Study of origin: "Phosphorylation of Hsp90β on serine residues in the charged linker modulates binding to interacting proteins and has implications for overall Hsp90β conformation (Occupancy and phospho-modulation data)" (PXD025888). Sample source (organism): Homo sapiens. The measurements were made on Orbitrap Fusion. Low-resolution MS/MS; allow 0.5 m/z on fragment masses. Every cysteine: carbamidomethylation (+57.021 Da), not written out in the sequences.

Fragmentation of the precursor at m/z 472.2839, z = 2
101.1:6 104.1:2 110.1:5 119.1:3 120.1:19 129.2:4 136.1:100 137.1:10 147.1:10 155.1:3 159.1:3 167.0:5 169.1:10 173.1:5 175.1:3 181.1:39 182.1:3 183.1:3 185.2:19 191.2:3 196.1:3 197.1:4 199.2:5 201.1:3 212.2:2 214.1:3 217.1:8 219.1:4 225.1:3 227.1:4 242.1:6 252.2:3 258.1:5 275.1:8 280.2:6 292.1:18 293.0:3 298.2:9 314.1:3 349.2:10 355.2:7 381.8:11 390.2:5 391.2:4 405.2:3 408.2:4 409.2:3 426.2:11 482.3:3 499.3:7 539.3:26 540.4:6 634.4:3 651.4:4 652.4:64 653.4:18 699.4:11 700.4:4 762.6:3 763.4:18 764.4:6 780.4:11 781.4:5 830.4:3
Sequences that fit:
  YQLLQLR(+10) [very strong, 99%]
Mods: a heavy SILAC label on R7 | Precursor error: +0.7 ppm | Share of listed intensity explained: 38% | Backbone bonds with an ion: 6 of 6 | Order taken from the database: none
Peaks accounted for: y(1)+ = 185.2, b(2)-NH3+ = 275.1, y(2)-H2O+ = 280.2, b(2)+ = 292.1, y(2)+ = 298.2, b(3)+ = 405.2, y(3)-H2O+ = 408.2, y(3)+ = 426.2, y(4)+ = 539.3, y(4)+ isotope = 540.4, y(5)+ = 652.4, y(5)+ isotope = 653.4, y(6)-NH3+ = 763.4, y(6)-NH3+ isotope = 764.4, y(6)+ = 780.4, y(6)+ isotope = 781.4